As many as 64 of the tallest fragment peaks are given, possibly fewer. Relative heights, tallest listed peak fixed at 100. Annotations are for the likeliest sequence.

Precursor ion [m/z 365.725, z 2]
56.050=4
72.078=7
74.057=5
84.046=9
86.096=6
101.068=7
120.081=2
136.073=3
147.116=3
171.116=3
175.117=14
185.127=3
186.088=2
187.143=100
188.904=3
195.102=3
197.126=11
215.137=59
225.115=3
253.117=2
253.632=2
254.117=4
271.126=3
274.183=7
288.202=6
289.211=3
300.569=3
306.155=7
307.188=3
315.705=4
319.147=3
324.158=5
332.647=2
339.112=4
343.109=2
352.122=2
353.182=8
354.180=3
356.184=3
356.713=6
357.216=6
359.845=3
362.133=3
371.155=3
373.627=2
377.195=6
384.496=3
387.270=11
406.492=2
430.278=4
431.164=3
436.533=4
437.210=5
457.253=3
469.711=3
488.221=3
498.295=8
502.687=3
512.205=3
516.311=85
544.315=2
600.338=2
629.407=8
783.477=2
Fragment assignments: {"516.31": "y5", "629.41": "y6 +I", "215.14": "b2 +TI", "197.13": "b2-H2O", "187.14": "a2", "357.22": "p-NH3++", "72.08": "Imm-V", "86.10": "Imm-L/I"}
Assignment: TIVGVNK
ID confidence: 0.45
Close rivals: something else 0.55

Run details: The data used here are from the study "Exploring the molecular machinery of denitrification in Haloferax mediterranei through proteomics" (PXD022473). The sample originates from Haloferax mediterranei ATCC 33500. Sample conditions: strain: R-4 (ATCC 33500); material: membrane fraction (detergent micelles); genotype: wild type; treatment: anaerobic with 50 mM nitrate (denitrifying); time: 6 days anaerobic incubation; medium: 20% salt water with 0.5% yeast extract; extract: Triton X-100 solubilised membrane proteins; method: reversed-phase peptide LC, positive ESI QTOF, Auto MS/MS. The sample was digested using trypsin. The data were collected using CID fragmentation.